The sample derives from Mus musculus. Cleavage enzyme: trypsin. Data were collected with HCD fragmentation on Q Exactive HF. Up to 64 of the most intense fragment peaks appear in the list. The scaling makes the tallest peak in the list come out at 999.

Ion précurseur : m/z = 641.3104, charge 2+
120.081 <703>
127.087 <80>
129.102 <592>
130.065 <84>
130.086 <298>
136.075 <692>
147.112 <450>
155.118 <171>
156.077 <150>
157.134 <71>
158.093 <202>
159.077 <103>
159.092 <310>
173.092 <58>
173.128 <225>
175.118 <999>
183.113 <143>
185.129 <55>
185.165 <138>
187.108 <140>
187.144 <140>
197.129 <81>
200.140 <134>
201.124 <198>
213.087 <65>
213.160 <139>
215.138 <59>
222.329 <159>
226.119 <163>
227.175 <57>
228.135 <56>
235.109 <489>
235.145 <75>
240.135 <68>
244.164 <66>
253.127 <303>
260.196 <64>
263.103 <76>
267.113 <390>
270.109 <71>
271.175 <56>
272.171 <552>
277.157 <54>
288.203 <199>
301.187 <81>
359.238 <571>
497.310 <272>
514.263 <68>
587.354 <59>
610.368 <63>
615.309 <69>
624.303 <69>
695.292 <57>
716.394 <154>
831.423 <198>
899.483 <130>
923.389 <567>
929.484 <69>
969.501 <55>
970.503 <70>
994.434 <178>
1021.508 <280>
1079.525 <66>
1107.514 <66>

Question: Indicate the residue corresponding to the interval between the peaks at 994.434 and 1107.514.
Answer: Subtraction gives 113.080, which matches the residue mass of leucine or isoleucine (L/I) (113.084).

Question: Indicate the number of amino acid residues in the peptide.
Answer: The peptide is 10 residues long.

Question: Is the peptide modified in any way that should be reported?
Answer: None to report.

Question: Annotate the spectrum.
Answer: {"175.12": "y1", "288.20": "y2", "359.24": "y3", "587.35": "y5", "716.39": "y6", "831.42": "y7", "695.29": "b5", "923.39": "b7", "994.43": "b8", "1107.51": "b9", "158.09": "y1-NH3", "271.18": "y2-NH3", "969.50": "y8-H2O", "970.50": "y8-NH3", "267.11": "a2", "1079.53": "a9", "514.26": "RDEL internal", "136.08": "imm(Y)"}

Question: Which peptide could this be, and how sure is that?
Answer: MYRDELDALR, probability 99%